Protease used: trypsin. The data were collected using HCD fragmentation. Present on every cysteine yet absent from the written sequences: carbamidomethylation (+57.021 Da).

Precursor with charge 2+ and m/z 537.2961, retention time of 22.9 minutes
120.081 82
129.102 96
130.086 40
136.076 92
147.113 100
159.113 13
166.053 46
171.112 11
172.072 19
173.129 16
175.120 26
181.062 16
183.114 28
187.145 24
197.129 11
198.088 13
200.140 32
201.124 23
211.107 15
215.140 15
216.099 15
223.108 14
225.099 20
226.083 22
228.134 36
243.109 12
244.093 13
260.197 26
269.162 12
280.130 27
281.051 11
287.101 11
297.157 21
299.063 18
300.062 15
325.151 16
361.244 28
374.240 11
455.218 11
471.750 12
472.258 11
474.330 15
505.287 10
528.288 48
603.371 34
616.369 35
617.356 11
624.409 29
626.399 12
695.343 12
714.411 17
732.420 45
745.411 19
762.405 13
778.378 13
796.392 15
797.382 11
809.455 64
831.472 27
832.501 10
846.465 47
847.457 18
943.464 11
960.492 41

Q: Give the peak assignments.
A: 147.113 -> y1 +K, 260.197 -> y2 +I, 374.240 -> y3 +N, 616.369 -> y5 +LE, 745.411 -> y6 +E, 846.465 -> y7 +T, 960.492 -> y8 +N, 228.134 -> b2 +IN, 129.102 -> y1-H2O, 130.086 -> y1-NH3, 943.464 -> y8-NH3, 471.750 -> y8-H2O 2+, 211.107 -> b2-NH3, 796.392 -> b7-H2O, 797.382 -> b7-NH3, 200.140 -> a2, 528.288 -> precursor-H2O 2+

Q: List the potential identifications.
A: INTELENIK (confident, 99%)
Looks chimeric with: QNVEEITIK [z=2] - 243.109 -> b2, 361.244 -> y3, 474.330 -> y4, 603.371 -> y5, 732.420 -> y6